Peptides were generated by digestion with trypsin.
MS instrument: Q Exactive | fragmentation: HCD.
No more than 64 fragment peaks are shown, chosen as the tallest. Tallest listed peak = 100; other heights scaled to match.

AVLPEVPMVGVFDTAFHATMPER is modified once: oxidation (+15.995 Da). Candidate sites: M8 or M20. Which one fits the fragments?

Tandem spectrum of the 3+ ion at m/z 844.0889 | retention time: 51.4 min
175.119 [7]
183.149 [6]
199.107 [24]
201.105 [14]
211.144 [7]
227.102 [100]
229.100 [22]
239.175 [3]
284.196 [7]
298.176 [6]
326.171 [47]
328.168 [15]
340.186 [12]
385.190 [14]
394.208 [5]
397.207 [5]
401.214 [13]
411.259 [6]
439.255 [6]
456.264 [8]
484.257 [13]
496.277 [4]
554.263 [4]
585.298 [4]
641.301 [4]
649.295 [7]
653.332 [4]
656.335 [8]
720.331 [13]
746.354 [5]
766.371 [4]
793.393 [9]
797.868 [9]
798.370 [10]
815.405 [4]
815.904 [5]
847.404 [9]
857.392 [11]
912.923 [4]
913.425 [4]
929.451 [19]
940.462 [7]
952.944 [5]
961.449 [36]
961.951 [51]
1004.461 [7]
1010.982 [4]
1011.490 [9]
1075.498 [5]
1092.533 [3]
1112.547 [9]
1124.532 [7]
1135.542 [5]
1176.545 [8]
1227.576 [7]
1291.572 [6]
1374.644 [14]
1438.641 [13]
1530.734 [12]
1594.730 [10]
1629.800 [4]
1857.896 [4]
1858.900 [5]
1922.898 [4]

Putting the modification on M20 matches y6 at 720.331, y7 at 857.392 and y12 at 1438.641; putting it on M8 does not. Site: M20. Peptide: AVLPEVPMVGVFDTAFHATM(+15.99)PER.

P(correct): 0.99
Peaks accounted for:
961.951 → y17++ M+1
326.171 → int PEV
961.449 → y17++
929.451 → y17-CH4SO++
328.168 → int VPM
1374.644 → y12-CH4SO
385.190 → int PMVG
401.214 → y3
720.331 → y6
484.257 → int PMVGV
1438.641 → y12
340.186 → int LPE
1530.734 → y14-CH4SO
857.392 → y7
1594.730 → y14
798.370 → y14++ M+1
847.404 → y15++
793.393 → y7-CH4SO
1011.490 → y18++ M+1
1112.547 → y10-CH4SO
797.868 → y14++
656.335 → y6-CH4SO
1176.545 → y10
1004.461 → y8
284.196 → b3
940.462 → y8-CH4SO
175.119 → y1
1227.576 → y11-CH4SO
649.295 → y5
1291.572 → y11
439.255 → int VLPE
1858.900 → y17-CH4SO M+1
1075.498 → y9
815.904 → y15-CH4SO++ M+1
952.944 → y17-NH3++
913.425 → y16++ M+1
815.405 → y15-CH4SO++
554.263 → int PEVPM
1857.896 → y17-CH4SO
585.298 → y5-CH4SO
1010.982 → y18++
653.332 → int PEVPMV
1629.800 → y15-CH4SO
912.923 → y16++